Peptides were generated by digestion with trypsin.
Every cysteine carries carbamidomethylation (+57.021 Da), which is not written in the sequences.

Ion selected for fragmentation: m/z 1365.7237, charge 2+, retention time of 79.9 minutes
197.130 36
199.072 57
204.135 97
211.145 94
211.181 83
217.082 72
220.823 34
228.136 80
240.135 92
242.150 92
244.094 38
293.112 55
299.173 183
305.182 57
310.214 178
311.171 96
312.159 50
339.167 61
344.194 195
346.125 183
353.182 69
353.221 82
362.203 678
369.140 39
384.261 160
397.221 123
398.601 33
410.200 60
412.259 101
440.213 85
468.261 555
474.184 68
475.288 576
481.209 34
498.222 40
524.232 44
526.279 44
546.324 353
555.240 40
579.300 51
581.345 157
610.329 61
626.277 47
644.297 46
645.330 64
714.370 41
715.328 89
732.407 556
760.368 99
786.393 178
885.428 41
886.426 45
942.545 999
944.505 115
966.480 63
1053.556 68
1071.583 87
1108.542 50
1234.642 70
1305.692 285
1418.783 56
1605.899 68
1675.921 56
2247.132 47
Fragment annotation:
942.545 → y9
362.203 → y4
475.288 → y5
732.407 → y7
468.261 → PIWA internal
546.324 → y6
1305.692 → y12
344.194 → y4-18
299.173 → b4
346.125 → SEE internal
384.261 → a5
581.345 → PIWAI internal
397.221 → PIW internal
412.259 → b5
204.135 → y2
211.145 → PI internal
242.150 → b3
1071.583 → y10
228.136 → QV internal
217.082 → SE internal
1234.642 → y11
474.184 → SEEQ internal
966.480 → b10-18
610.329 → b7-18
199.072 → SE-18 internal
305.182 → y3
1675.921 → y16
1418.783 → y13
293.112 → YE internal
886.426 → b9 M+1
885.428 → b9
Possible identities:
#1 GLAGLSEEQVAASVIAYEPIWAIGTGK | confident
Modified residues: none | Precursor mass error: +1.9 ppm | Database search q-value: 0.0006 | Order not shown by the fragments: G1-A3, S6-Q9, V10-A11, A12-V14, P19-I20, G26-K27